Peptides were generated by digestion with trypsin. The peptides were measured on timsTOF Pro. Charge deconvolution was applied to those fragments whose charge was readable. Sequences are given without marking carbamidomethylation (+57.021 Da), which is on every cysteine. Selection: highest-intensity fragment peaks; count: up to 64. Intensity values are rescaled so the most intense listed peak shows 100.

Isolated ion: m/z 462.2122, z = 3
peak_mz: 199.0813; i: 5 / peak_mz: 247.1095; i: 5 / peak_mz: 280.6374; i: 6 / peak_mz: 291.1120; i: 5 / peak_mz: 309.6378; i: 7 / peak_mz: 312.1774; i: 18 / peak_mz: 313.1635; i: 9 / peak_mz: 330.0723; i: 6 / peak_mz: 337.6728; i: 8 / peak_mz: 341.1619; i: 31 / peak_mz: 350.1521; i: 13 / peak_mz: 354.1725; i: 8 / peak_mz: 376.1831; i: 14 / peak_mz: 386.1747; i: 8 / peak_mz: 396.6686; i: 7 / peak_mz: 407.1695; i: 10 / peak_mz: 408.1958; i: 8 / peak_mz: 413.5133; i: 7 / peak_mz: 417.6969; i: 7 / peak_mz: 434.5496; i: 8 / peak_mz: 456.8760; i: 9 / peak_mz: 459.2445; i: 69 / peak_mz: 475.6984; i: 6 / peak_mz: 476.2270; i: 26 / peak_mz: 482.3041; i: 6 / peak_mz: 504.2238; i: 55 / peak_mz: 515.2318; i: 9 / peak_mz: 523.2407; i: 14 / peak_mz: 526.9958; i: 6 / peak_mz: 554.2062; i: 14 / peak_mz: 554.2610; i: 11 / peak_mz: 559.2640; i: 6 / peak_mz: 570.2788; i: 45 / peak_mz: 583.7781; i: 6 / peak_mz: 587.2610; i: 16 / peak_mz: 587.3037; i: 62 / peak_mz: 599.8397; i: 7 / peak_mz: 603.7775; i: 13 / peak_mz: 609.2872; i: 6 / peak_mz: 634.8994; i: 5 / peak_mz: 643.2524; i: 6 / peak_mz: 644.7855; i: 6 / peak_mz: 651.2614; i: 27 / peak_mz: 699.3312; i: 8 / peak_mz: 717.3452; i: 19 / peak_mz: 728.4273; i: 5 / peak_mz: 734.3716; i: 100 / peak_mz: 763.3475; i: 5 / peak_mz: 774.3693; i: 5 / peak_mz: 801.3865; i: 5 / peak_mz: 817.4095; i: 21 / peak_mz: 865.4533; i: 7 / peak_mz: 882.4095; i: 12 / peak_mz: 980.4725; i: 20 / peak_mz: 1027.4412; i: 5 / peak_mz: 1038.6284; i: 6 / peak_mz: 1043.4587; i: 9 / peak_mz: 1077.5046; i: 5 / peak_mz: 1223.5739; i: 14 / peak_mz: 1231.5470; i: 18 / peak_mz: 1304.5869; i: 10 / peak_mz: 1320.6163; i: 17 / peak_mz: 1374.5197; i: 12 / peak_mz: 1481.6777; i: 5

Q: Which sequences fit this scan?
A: {"PGWYM[Oxidation]FQFHR": 0.99}

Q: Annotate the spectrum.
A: y2 at 312.1774; y3 at 459.2445; y4 at 587.3037; y5 at 734.3716; b3 at 341.1619; b4 at 504.2238; b5 at 651.2614; y4-NH3 at 570.2788; y5-NH3 at 717.3452; y6-CH4SO at 817.4095; y7-CH4SO at 980.4725; y7-NH3 at 1027.4412; y9-CH4SO at 1223.5739; b5-CH4SO at 587.2610; a3 at 313.1635; a4 at 476.2270; int WY at 350.1521; int GWY at 407.1695; int GWYM[Oxidation] at 554.2062

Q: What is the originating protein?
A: DNA (cytosine-5)-methyltransferase 3-like (Dnmt3l, Q9CWR8), residues 292 to 301.

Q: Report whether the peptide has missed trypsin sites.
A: No site was missed.